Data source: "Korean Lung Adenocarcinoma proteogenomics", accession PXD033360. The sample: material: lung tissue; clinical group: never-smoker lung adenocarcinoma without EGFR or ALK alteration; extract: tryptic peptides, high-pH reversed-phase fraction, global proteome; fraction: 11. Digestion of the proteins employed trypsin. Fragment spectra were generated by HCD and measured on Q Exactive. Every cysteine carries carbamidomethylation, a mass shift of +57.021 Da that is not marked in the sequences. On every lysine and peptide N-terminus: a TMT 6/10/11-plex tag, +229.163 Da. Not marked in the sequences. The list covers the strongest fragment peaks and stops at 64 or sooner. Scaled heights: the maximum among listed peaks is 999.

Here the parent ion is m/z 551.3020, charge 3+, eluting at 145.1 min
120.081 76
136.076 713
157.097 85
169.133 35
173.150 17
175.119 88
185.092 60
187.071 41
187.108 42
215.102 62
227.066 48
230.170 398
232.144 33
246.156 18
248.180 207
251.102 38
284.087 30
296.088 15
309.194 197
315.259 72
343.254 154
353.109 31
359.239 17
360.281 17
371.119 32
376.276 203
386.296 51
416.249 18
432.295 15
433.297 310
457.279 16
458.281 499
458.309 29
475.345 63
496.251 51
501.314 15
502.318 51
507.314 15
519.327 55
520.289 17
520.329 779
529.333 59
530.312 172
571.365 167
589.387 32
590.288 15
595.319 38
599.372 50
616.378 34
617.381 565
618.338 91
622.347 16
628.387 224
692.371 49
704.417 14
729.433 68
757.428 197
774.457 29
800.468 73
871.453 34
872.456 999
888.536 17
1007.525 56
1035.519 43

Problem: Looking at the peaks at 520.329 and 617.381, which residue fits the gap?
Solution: Peak-to-peak difference 97.052; matches proline (P), residue mass 97.053.

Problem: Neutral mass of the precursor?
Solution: Using (m/z − 1.00728) × 3, the mass is 1650.884 Da.

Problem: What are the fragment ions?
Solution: y1 = 376.276 | y2 = 433.297 | y3 = 520.329 | y4 = 617.381 | y4 2+ = 309.194 | b1 = 343.254 | b2 = 458.281 | b3 = 571.365 | b4 = 628.387 | b5 = 757.428 | b6 = 872.456 | b7 = 1035.519 | y3-H2O = 502.318 | y4-H2O = 599.372 | a1 = 315.259 | a5 = 729.433 | a7 = 1007.525 | int. PS-CO = 157.097 | int. PS = 185.092 | int. GE = 187.071 | imm(Y) = 136.076 | intact tag = 230.170

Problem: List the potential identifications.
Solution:
#1 LDLGEDYPSGK: 0.99

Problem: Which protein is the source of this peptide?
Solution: ATP-dependent RNA helicase DHX15 (DHX15, O43143), residues 7 to 17.

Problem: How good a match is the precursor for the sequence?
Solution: The deviation from the calculated m/z of 551.3030 is -1.7 ppm.